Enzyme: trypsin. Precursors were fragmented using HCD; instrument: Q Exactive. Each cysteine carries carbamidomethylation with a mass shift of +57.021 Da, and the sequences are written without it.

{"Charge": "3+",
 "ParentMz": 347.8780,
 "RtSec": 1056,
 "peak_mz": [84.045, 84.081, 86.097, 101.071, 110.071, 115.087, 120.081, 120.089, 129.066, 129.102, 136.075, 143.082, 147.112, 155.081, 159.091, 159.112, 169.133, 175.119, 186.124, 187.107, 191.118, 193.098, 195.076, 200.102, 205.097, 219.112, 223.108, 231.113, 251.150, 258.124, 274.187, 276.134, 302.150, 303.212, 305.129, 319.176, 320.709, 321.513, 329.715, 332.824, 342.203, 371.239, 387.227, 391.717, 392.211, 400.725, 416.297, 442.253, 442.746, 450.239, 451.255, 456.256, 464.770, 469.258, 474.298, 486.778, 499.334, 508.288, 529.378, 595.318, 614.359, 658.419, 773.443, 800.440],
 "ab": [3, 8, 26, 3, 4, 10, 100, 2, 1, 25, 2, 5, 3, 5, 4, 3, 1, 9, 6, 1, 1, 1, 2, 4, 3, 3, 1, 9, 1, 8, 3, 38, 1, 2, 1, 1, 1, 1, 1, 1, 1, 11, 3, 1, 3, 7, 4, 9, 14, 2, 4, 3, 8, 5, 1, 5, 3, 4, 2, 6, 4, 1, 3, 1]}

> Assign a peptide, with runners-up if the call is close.
LKWDKPVR (confidence 99%)

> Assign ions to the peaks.
84.08 is Imm-K-NH3; 86.10 is Imm-L/I; 159.09 is Imm-W; 175.12 is y1; 186.12 is y3^2; 274.19 is y2; 342.20 is precursor-NH3^3; 371.24 is y3; 391.72 is y6-H2O^2; 392.21 is y6-NH3^2; 400.73 is y6^2; 456.26 is y7-NH3^2; 464.77 is y7^2; 499.33 is y4; 614.36 is y5; 800.44 is y6